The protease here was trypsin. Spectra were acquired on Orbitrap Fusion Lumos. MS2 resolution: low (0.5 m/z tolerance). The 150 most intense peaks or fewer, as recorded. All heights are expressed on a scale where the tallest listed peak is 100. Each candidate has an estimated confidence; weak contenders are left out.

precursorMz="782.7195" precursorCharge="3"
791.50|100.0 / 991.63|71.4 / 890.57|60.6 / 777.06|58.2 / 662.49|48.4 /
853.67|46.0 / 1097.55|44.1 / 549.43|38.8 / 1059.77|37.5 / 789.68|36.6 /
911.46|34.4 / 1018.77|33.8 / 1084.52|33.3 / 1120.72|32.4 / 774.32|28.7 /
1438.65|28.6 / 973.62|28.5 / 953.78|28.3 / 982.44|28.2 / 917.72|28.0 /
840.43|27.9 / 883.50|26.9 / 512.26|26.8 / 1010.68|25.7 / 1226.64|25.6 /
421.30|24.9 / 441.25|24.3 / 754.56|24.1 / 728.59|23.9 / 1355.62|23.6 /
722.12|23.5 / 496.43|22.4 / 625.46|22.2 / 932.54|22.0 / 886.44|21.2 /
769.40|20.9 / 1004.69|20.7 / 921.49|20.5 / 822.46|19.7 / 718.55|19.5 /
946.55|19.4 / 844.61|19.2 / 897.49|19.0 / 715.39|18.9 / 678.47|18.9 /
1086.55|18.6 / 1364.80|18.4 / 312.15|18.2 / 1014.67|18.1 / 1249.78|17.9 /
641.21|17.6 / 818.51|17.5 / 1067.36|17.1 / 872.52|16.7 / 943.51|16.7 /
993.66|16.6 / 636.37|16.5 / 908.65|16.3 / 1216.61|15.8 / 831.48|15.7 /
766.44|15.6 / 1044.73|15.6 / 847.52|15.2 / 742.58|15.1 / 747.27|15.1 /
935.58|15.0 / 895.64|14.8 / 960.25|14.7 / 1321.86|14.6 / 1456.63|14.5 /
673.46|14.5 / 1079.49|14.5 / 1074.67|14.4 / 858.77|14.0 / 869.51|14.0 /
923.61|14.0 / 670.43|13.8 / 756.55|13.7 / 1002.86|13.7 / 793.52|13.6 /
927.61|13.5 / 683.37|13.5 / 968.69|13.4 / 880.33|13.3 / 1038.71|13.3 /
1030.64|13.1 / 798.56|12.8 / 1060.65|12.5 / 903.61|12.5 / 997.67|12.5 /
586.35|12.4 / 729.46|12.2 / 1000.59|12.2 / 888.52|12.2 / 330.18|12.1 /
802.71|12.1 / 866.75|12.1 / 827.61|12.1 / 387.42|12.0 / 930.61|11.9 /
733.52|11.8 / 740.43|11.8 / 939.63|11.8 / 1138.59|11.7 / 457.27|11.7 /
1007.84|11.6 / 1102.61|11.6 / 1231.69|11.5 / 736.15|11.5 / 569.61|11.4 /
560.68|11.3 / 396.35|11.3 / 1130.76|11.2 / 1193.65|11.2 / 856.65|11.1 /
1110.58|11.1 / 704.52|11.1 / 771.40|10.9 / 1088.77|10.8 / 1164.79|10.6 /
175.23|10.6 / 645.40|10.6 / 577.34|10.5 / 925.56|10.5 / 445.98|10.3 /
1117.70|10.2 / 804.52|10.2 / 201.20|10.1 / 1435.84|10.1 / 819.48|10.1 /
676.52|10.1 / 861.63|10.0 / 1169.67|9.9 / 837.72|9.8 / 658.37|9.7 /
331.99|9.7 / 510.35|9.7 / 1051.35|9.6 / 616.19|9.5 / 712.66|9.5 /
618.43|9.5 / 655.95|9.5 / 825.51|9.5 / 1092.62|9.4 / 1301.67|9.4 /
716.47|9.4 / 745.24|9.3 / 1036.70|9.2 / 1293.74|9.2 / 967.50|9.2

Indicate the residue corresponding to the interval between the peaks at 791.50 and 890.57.
The interval measures 99.07 and matches valine (V), residue mass 99.07.

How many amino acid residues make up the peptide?
Residue count: 21.

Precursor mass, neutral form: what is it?
2345.137 Da = 3 × (m/z − 1.00728).

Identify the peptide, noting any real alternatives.
[Gln->pyro-Glu]-QAEEAEKAAADEETVELKVFR 99%

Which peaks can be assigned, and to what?
175.23 -> y1; 421.30 -> y3; 549.43 -> y4; 662.49 -> y5; 791.50 -> y6; 890.57 -> y7; 991.63 -> y8; 1120.72 -> y9; 1249.78 -> y10; 625.46 -> y10^2; 1364.80 -> y11; 1435.84 -> y12; 718.55 -> y12^2; 789.68 -> y14^2; 853.67 -> y15^2; 953.78 -> y17^2; 312.15 -> b3; 441.25 -> b4; 512.26 -> b5; 641.21 -> b6; 769.40 -> b7; 840.43 -> b8; 911.46 -> b9; 982.44 -> b10; 1097.55 -> b11; 1226.64 -> b12; 1355.62 -> b13; 678.47 -> b13^2; 1456.63 -> b14; 1086.55 -> b20^2; 973.62 -> y8-18; 822.46 -> b8-18; 777.06 -> precursor-18^3

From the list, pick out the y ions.
y1, y3, y4, y5, y6, y7, y8, y9, y10, y11, y12, y14, y15 and y17.

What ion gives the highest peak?
What appears at m/z 791.50 is y6, namely the last 6 residues (ELKVFR), charge 1+.

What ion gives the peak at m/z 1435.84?
m/z 1435.84 is identified as y12, representing the last 12 residues (ADEETVELKVFR), charge 1+.

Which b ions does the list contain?
b3, b4, b5, b6, b7, b8, b9, b10, b11, b12, b13, b14 and b20.